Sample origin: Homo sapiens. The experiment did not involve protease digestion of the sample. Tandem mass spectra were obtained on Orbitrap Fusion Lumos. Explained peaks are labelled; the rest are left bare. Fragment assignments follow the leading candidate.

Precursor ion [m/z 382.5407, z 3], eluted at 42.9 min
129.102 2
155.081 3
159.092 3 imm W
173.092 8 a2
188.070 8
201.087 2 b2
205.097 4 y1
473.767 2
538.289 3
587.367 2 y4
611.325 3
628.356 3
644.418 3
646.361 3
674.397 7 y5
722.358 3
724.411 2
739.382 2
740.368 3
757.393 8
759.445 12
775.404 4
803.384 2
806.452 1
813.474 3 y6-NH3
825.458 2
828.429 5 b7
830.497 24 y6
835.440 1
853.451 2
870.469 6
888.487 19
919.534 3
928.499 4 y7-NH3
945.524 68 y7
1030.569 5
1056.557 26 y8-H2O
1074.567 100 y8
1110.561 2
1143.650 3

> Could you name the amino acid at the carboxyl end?
W = tryptophan.

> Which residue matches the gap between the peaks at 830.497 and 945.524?
Gap 115.027: aspartate (D), residue mass 115.027.

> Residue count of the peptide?
The peptide is 9 residues long.

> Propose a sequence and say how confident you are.
AEDRSLRIW 99%

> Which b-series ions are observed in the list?
b2 and b7.

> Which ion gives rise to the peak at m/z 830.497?
The ion y6 gives the peak at m/z 830.497; it corresponds to the last 6 residues (RSLRIW), charge 1+.

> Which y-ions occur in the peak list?
y1, y4, y5, y6, y7 and y8.